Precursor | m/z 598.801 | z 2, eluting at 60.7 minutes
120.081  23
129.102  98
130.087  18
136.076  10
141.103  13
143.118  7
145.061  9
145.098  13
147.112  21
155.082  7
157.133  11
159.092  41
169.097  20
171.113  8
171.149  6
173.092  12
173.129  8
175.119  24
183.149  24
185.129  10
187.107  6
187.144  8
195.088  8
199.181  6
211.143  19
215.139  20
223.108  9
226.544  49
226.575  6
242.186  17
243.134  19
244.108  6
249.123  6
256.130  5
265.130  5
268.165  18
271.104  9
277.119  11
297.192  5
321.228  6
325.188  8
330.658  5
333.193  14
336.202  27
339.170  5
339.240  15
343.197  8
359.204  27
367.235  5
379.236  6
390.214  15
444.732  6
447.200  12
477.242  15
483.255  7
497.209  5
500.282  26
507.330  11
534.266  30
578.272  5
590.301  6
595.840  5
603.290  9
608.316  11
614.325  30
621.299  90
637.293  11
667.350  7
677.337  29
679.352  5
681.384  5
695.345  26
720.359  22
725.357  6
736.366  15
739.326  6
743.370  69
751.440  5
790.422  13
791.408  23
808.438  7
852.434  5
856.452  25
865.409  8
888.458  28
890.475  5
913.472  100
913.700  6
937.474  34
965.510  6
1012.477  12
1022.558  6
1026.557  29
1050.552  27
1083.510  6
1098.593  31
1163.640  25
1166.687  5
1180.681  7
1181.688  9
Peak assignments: y1 +R = 175.119 | y3 +PS = 359.204 | y5 +YD = 637.293 | y6 +V = 736.366 | y7 +E = 865.409 | y8 +F = 1012.477 | y9 +A = 1083.510 | b2 +IA = 185.129 | a2 = 157.133 | immonium F = 120.081 | immonium Y = 136.076
Proposed sequence: IAFEVYDPSR
Match confidence: high
Elemental formula: C55H81N13O17
Monoisotopic mass: 1195.5873 Da
Matched intensity: 10%
Backbone bonds with an ion: 7 of 9
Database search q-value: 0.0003
Observed mass: 1195.587 Da
Order not shown by the fragments: Y6-D7, P8-S9

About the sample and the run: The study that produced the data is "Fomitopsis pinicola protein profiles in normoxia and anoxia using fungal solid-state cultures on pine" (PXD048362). Derived from Fomitopsis pinicola. Peptides were produced with trypsin as the protease. Spectra were acquired on Orbitrap Exploris 480.